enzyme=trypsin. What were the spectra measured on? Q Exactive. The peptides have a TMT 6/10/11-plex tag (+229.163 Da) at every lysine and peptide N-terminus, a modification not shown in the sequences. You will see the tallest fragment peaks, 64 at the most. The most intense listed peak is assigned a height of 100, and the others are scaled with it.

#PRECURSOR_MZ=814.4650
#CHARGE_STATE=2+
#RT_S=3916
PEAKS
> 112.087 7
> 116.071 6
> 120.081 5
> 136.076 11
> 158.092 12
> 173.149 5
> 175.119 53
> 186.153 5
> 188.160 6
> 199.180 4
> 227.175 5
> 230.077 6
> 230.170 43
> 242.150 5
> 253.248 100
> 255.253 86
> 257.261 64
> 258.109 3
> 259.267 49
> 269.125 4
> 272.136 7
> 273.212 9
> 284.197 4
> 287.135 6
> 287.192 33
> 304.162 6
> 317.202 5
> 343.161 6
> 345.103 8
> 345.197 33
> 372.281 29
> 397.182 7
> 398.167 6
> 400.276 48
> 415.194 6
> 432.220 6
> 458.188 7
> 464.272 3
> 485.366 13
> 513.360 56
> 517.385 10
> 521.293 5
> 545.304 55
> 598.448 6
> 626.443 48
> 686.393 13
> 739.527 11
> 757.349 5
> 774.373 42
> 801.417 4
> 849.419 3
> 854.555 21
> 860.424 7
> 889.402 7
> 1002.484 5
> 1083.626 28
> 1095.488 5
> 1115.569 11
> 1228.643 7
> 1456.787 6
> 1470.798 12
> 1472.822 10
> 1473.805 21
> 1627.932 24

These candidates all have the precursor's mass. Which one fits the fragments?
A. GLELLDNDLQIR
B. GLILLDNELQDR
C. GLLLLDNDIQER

C: GLLLLDNDIQER. In terms of matched b and y ions, the counts are 4 for A, 12 for B and 16 for C.

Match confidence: almost certain, 99%
Matched peaks:
112.09	imm R-17
158.09	y1-17
175.12	y1
199.18	internal-LL-28
227.18	internal-LL
230.08	internal-DN
230.17	intact tag
242.15	internal-IQ
258.11	internal-QE
287.14	y2-17
287.19	b1
304.16	y2
343.16	internal-LDN
345.10	internal-DND
372.28	a2
400.28	b2
415.19	y3-17
432.22	y3
458.19	internal-LDND
485.37	a3
513.36	b3
545.30	y4
598.45	a4
626.44	b4
739.53	b5
757.35	y6-17
774.37	y6
854.56	b6
889.40	y7
1002.48	y8
1083.63	b8
1115.57	y9
1228.64	y10